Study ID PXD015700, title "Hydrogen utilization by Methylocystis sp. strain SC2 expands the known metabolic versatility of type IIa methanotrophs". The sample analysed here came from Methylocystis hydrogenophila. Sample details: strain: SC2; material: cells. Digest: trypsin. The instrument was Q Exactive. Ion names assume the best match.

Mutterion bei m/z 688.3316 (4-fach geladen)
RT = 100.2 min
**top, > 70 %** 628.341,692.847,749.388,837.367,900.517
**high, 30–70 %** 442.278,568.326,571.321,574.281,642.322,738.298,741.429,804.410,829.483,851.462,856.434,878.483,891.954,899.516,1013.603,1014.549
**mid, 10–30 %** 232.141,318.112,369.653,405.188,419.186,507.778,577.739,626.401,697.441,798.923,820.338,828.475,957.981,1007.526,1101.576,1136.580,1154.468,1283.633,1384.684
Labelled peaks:
* 232.141 = y2 +GR
* 571.321 = y5 +PIE
* 628.341 = y6 +G
* 741.429 = y7 +L
* 878.483 = y8 +H
* 1007.526 = y9 +E
* 1283.633 = y11 +FE
* 642.322 = y11++
* 1384.684 = y12 +T
* 692.847 = y12++
* 749.388 = y13++ +L
* 798.923 = y14++ +V
* 856.434 = y15++ +D
* 891.954 = y16++ +A
* 738.298 = b6
* 369.653 = b6++
* 837.367 = b7 +V
* 419.186 = b7++
* 1154.468 = b10 +MAD
* 577.739 = b10++
* 820.338 = b7-NH3
* 318.112 = int(MAD)
Potential peptides:
1. QSHPC[Carbamidomethyl]QVMADVLTFEEHLGPIEGR: 99%
Monoisotopic mass: 2749.2952 Da | Mass error: +0.8 ppm | Matched intensity: 58% | Order not shown by the fragments: Q1-Q6, F14-E15, P20-E22, G23-R24